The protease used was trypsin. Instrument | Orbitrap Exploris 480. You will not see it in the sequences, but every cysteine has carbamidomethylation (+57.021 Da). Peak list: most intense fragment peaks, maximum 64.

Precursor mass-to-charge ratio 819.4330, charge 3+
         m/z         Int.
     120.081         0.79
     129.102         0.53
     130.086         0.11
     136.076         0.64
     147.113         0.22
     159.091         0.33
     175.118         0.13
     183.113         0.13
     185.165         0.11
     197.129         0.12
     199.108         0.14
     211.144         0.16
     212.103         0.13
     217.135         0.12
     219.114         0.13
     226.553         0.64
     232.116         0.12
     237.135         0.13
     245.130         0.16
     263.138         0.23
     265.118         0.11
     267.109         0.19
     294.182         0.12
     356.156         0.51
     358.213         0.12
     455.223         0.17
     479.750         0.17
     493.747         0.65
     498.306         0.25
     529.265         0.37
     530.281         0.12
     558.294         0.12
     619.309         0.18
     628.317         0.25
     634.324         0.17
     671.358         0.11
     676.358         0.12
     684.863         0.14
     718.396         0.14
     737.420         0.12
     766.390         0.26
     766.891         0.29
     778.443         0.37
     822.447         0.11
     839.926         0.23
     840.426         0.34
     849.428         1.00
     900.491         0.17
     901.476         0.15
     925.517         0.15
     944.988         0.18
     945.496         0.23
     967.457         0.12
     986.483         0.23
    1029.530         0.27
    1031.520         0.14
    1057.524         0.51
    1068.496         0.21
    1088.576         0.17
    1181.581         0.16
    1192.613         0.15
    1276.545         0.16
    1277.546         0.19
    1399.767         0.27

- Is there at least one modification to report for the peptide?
  No modifications to list.

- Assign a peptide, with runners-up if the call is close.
  RILDYGMHAPTIYFPLIVHEA
Certainty: 0.99

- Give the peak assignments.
  F immonium (120.081) | Y immonium (136.076) | internal-PT (199.108) | internal-PL (211.144) | internal-FP-CO (217.135) | y4-H2O++ (219.114) | internal-VH (237.135) | internal-FP (245.130) | internal-HE (267.109) | y3 (356.156) | internal-FPL (358.213) | y4 (455.223) | b8++ (493.747) | b4 (498.306) | b9++ (529.265) | b11-H2O++ (619.309) | b11++ (628.317) | b12++ (684.863) | b6 (718.396) | b13++ (766.390) | b13++ 13C (766.891) | y7 (778.443) | b14++ (839.926) | b14++ 13C (840.426) | b7 (849.428) | y8 (925.517) | b16++ (944.988) | b16++ 13C (945.496) | b8 (986.483) | a9 (1029.530) | b9 (1057.524) | y9 (1088.576) | y12 (1399.767)